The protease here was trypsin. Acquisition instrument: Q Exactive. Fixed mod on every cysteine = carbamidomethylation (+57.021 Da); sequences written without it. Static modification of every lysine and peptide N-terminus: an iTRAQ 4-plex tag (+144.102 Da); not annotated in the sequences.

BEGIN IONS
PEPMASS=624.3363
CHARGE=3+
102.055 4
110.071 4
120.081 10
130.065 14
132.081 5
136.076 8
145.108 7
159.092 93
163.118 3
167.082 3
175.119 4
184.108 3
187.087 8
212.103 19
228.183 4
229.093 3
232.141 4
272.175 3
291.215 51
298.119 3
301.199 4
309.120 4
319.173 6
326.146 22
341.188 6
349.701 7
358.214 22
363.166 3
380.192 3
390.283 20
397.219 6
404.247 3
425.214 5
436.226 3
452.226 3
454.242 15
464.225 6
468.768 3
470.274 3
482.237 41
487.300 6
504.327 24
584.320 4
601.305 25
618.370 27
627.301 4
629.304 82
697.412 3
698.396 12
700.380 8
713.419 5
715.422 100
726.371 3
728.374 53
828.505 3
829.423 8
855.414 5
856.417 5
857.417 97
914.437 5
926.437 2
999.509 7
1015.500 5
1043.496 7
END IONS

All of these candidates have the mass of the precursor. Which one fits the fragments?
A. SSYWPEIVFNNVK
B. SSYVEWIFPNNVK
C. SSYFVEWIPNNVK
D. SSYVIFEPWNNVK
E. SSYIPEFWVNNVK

(C)
Matched b and y ions per candidate: 7 for A, 9 for B, 14 for C, 7 for D and 7 for E.

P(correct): 99%
Peak assignments: 291.215 is y1 +K | 390.283 is y2 +V | 504.327 is y3 +N | 618.370 is y4 +N | 715.422 is y5 +P | 358.214 is y5²⁺ | 828.505 is y6 +I | 232.141 is b1 +S | 319.173 is b2 +S | 482.237 is b3 +Y | 629.304 is b4 +F | 728.374 is b5 +V | 857.417 is b6 +E | 1043.496 is b7 +W | 487.300 is y3-NH3 | 698.396 is y5-NH3 | 349.701 is y5-NH3²⁺ | 464.225 is b3-H2O | 454.242 is a3 | 700.380 is a5 | 829.423 is a6 | 1015.500 is a7 | 184.108 is PN-CO internal | 212.103 is PN internal | 229.093 is NN internal | 326.146 is PNN internal | 425.214 is PNNV internal | 102.055 is immonium E | 120.081 is immonium F | 136.076 is immonium Y | 159.092 is immonium W | 145.108 is cleaved tag